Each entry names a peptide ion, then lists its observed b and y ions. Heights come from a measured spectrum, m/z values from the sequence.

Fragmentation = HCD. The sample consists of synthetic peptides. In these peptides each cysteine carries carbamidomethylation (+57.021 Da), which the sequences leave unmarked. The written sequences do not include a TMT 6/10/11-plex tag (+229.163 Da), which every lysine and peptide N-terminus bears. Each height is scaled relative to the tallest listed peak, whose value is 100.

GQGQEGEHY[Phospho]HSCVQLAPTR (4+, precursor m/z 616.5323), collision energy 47
175.119|100 y1, 187.113|18 y3 2+
276.167|15 y2, 287.192|20 b1
373.219|71 y3, 415.250|71 b2
444.257|88 y4, 472.272|59 b3
526.752|30 b8 2+, 557.341|76 y5
600.330|56 b4, 648.266|36 b9 2+
685.399|41 y6, 716.796|10 b10 2+
729.373|22 b5, 784.468|12 y7
786.394|21 b6, 915.437|42 b7
1031.530|11 y9, 1052.496|13 b8
1168.589|11 y10

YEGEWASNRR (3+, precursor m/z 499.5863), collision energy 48
166.114|3 y2 2+, 175.119|100 y1
223.135|4 y3 2+, 266.651|4 y4 2+
302.170|8 y5 2+, 331.220|3 y2
393.234|48 b1, 395.209|16 y6 2+
445.263|1 y3, 488.241|6 y8 2+
522.276|46 b2, 532.295|4 y4
552.763|4 y9 2+, 579.298|44 b3
603.332|4 y5, 661.820|1 b9 2+
708.340|37 b4, 789.411|1 y6
894.419|3 b5

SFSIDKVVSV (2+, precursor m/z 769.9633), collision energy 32
205.118|3 y2, 317.202|15 b1
464.271|10 b2, 551.303|7 b3
568.839|25 b6 2+, 618.374|70 b7 2+
664.387|7 b4, 667.908|100 b8 2+
711.424|38 b9 2+, 760.513|33 y5
779.414|43 b5, 875.540|8 y6
988.624|2 y7, 1075.656|7 y8
1222.724|5 y9

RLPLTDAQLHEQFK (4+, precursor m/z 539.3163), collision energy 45
193.639|10 b1 2+, 298.708|3 b3 2+
355.250|3 b4 2+, 376.276|39 y1
386.271|8 b1, 405.774|4 b5 2+
459.256|4 y5 2+, 463.287|100 b6 2+
498.806|29 b7 2+, 523.344|33 y2
562.835|68 b8 2+, 619.377|10 b9 2+
651.403|17 y3, 709.492|2 b4
780.445|17 y4, 810.540|2 b5
917.504|4 y5, 925.567|26 b6
996.604|14 b7, 1124.662|15 b8
1237.747|2 b9

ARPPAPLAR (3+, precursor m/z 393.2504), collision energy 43
175.119|100 y1, 228.650|4 y4 2+
229.158|10 b2 2+, 246.156|10 y2
277.684|8 b3 2+, 301.207|18 b1
312.695|4 y6 2+, 326.211|8 b4 2+
359.240|10 y3, 361.221|10 y7 2+
361.729|35 b5 2+, 410.256|18 b6 2+
439.272|20 y8 2+, 456.293|56 y4
466.798|6 b7 2+, 527.330|11 y5
624.383|27 y6, 721.436|28 y7
722.451|13 b5

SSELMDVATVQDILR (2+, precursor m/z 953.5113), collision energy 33
175.119|44 y1, 288.203|10 y2
317.202|28 b1, 401.287|81 y3
404.234|15 b2, 516.314|9 y4
533.277|50 b3, 644.373|9 y5
646.361|38 b4, 743.441|5 y6
777.401|24 b5, 795.414|2 y14 2+
844.489|15 y7, 892.428|100 b6
915.526|25 y8, 991.497|29 b7
1014.594|70 y9, 1062.534|23 b8
1129.621|20 y10, 1163.582|12 b9
1260.662|19 y11, 1262.650|6 b10
1373.746|14 y12, 1390.708|2 b11
1502.788|4 y13, 1505.735|14 b12
1589.820|7 y14, 1618.820|3 b13
1731.904|4 b14

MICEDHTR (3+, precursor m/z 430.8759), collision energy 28
175.119|18 y1, 207.116|37 y3 2+
264.630|37 y4 2+, 276.167|43 y2
361.211|44 b1, 413.226|59 y3
474.295|100 b2, 508.231|10 b6 2+
528.253|44 y4, 634.325|22 b3
657.295|38 y5, 763.368|17 b4
817.326|15 y6, 878.395|31 b5

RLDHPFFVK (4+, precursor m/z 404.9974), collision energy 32
251.152|4 b4 3+, 283.503|2 b5 3+
307.695|99 b3 2+, 332.526|1 b6 3+
376.224|100 b4 2+, 376.276|81 y1
386.271|2 b1, 424.751|18 b5 2+
433.771|1 y5 2+, 475.344|44 y2
498.285|38 b6 2+, 571.819|9 b7 2+
614.382|12 b3, 622.413|27 y3
751.441|5 b4, 769.481|4 y4

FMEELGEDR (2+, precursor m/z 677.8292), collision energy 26
175.119|100 y1, 290.146|89 y2
377.239|25 b1, 419.188|1 y3
476.210|6 y4, 508.279|12 b2
589.294|40 y5, 637.322|28 b3
718.337|21 y6, 766.364|52 b4
847.379|9 y7, 879.448|24 b5
936.470|15 b6, 978.420|22 y8
1065.512|57 b7, 1180.539|59 b8

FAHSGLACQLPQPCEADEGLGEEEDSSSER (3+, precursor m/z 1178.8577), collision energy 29
175.119|9 y1, 304.162|2 y2
365.198|9 b5 2+, 391.194|3 y3
421.740|15 b6 2+, 448.276|6 b2
457.258|26 b7 2+, 478.226|4 y4
537.274|24 b8 2+, 565.258|24 y5
585.335|13 b3, 601.303|100 b9 2+
657.845|62 b10 2+, 672.367|8 b4
680.285|9 y6, 706.371|3 b11 2+
729.388|9 b5, 770.401|16 b12 2+
809.327|11 y7, 842.472|18 b6
913.509|27 b7, 938.370|12 y8
963.464|4 b15 2+, 998.390|48 y18 2+
1056.496|6 b17 2+, 1067.412|6 y9
1073.540|12 b8, 1110.945|18 y20 2+
1121.017|3 b18 2+, 1124.434|39 y10
1167.487|3 y21 2+, 1201.599|38 b9
1206.070|3 b20 2+, 1237.518|8 y11
1294.539|32 y12, 1314.683|71 b10
1423.582|24 y13, 1538.609|14 y14
1539.794|29 b12, 1609.646|13 y15
1738.689|7 y16, 1995.772|25 y18

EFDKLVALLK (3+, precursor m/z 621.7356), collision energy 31
359.213|8 b1, 376.276|19 y1
489.360|19 y2, 489.787|15 b4 2+
546.329|46 b5 2+, 595.863|85 b6 2+
602.444|19 y3, 621.949|100 y7 2+
631.381|54 b7 2+, 673.481|46 y4
687.924|42 b8 2+, 744.466|23 b9 2+
752.997|23 y9 2+, 772.549|15 y5
885.633|8 y6